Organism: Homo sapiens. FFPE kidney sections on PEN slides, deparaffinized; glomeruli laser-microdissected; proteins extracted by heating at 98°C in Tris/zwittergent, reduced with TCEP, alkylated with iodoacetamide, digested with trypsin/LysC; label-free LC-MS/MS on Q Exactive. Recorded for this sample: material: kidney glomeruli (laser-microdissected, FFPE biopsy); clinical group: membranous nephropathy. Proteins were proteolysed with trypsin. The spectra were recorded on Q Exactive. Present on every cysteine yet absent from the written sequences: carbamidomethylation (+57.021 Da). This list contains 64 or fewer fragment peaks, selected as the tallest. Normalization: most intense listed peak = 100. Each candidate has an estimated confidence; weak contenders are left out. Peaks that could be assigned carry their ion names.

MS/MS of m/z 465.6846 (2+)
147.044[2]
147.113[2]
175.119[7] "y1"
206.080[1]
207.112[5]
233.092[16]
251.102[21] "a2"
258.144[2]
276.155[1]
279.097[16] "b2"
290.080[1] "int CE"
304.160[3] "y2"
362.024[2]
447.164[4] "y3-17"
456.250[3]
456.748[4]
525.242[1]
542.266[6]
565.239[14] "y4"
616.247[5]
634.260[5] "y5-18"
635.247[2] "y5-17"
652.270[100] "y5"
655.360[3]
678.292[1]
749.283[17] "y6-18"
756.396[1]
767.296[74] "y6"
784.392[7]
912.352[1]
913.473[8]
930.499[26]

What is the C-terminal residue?
It is arginine (R).

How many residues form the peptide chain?
7 residues in total.

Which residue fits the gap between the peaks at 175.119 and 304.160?
The gap amounts to 129.041; the matching residue is glutamate (E) at residue mass 129.043.

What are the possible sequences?
YDSTCER
Estimated confidence: 0.99